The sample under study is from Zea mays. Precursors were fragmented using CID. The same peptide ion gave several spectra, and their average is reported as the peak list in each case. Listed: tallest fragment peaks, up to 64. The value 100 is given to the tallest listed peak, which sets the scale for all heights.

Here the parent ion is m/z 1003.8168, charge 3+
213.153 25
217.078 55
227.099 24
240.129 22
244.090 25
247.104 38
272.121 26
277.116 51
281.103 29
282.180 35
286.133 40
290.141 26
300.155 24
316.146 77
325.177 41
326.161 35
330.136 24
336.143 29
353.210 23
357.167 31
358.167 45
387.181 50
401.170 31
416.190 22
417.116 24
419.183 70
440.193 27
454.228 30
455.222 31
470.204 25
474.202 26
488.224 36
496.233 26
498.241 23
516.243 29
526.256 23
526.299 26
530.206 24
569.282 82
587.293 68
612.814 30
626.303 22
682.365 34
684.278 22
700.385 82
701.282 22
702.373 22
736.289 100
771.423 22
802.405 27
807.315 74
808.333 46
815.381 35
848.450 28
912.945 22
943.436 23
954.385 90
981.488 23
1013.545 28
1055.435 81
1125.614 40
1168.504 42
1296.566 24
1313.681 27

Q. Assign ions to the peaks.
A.
217.078: b2
272.121: int AAE
290.141: y2
300.155: int EVA
316.146: b3
387.181: b4
401.170: y3-H2O
419.183: y3
474.202: b5
569.282: b6-H2O
587.293: b6
682.365: b7-H2O
700.385: b7
736.289: y6
771.423: b8
807.315: y7
954.385: y8
1013.545: b10
1055.435: y9
1168.504: y10
1296.566: y11
1313.681: b14

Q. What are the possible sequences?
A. SEVASLIAELASAAAAEEQLTFAEGMEDR, 99%

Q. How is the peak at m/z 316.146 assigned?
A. That's b3 at m/z 316.146, in other words the first 3 residues (SEV), charge 1+.

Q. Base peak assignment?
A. mz=736.289; ion=y6; description=the last 6 residues (EGMEDR), charge 1+

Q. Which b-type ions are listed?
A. b2, b3, b4, b5, b6, b7, b8, b10 and b14.

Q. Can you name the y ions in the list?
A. y2, y3, y6, y7, y8, y9, y10 and y11.